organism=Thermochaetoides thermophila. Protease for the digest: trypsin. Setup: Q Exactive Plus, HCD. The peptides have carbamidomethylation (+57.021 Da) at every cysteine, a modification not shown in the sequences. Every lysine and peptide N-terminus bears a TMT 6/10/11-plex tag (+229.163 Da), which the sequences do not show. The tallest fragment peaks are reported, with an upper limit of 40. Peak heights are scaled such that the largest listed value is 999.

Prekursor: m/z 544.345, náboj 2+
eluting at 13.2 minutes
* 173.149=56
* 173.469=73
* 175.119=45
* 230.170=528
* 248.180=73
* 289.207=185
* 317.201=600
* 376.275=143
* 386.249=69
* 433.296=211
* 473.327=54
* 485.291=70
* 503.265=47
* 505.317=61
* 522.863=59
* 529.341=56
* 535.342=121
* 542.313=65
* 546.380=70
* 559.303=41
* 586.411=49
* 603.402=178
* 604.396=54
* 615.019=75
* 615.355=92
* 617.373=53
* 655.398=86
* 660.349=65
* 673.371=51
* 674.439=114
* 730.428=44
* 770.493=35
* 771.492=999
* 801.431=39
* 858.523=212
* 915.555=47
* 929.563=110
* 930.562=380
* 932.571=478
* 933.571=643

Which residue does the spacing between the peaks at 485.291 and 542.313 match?
gap=57.022; residue=glycine (G); residue mass=57.021

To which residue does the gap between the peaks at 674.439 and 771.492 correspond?
The spacing of 97.053 matches proline (P), whose residue mass is 97.053.

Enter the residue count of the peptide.
Residue count: 7.

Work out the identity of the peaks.
y6: 771.492
b1: 317.201
cleaved tag: 230.170
y2: 433.296
a1: 289.207
y4: 603.402
y1: 376.275
prec-H2O++: 535.342
y5: 674.439
b5: 655.398
b3: 485.291
y3: 546.380
y6++: 386.249
b4: 542.313

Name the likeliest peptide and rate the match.
SPAGLGK, 0.99